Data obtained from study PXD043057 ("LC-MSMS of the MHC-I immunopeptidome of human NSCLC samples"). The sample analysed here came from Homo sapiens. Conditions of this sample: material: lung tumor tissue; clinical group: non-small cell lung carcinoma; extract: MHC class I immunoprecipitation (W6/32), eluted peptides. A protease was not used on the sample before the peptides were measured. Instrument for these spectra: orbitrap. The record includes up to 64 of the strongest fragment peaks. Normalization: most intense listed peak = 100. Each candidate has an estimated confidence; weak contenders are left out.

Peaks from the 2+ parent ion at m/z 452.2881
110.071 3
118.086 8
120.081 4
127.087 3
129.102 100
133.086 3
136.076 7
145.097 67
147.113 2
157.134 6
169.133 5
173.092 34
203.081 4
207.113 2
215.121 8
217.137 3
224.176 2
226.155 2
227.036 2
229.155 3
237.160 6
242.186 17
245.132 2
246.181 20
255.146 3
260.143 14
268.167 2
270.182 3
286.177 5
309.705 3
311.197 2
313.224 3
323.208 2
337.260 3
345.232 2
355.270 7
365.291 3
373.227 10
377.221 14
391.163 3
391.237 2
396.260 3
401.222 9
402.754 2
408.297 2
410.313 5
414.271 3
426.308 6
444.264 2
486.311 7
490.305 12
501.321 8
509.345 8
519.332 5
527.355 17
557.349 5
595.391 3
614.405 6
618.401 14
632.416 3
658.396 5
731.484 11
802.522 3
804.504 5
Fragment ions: [(118.086, "y1+"), (246.181, "y2+"), (377.221, "y3+"), (490.305, "y4+"), (618.401, "y5+"), (309.705, "y5++"), (731.484, "y6+"), (802.522, "y7+"), (173.092, "b2+"), (286.177, "b3+"), (414.271, "b4+"), (527.355, "b5+"), (658.396, "b6+"), (229.155, "y2-NH3+"), (268.167, "b3-H2O+"), (396.260, "b4-H2O+"), (509.345, "b5-H2O+"), (145.097, "a2+"), (217.137, "internal IM-CO"), (242.186, "internal LK"), (245.132, "internal IM"), (260.143, "internal MK"), (313.224, "internal ALK"), (355.270, "internal LKI"), (373.227, "internal KIM"), (426.308, "internal ALKI"), (486.311, "internal LKIM"), (501.321, "internal KIMK")]
Assignment: TALKIMKV
Probability: 99%
Mods: none
Precursor error: -0.7 ppm
Intensity explained: 58%
Backbone bonds with an ion: 7 of 7
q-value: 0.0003
Protein match: Max-like protein X (MLX, Q9UH92)
Precursor neutral mass: 902.562 Da
Order not fixed by the main ion series: none